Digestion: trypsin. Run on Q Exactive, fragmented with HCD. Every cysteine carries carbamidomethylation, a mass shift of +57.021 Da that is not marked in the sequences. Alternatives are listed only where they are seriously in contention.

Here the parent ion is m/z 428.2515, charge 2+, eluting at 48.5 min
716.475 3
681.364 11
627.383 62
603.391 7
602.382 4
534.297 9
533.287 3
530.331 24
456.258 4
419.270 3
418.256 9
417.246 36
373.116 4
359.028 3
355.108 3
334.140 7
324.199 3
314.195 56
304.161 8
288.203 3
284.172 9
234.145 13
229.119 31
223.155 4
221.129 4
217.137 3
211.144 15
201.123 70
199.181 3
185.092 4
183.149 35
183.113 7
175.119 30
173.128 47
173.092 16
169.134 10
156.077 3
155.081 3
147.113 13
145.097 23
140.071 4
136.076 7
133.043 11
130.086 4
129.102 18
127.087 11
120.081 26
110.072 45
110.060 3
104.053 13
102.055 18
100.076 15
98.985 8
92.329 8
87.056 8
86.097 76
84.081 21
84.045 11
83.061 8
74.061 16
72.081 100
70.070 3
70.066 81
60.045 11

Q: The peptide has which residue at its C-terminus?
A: Arginine, written R.

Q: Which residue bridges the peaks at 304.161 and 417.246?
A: Delta = 113.085; match: leucine or isoleucine (L/I) (residue mass 113.084).

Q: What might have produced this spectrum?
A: VEPIIER, good

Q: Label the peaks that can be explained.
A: 70.066 (imm P), 72.081 (imm V), 84.045 (imm E-18), 86.097 (imm L/I), 102.055 (imm E), 175.119 (y1), 183.149 (PI-28 internal), 201.123 (a2), 211.144 (PI internal), 229.119 (b2), 304.161 (y2), 314.195 (y5^2), 417.246 (y3), 530.331 (y4), 627.383 (y5)

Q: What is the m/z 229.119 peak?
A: It is b2 at m/z 229.119: the first 2 residues (VE), charge 1+.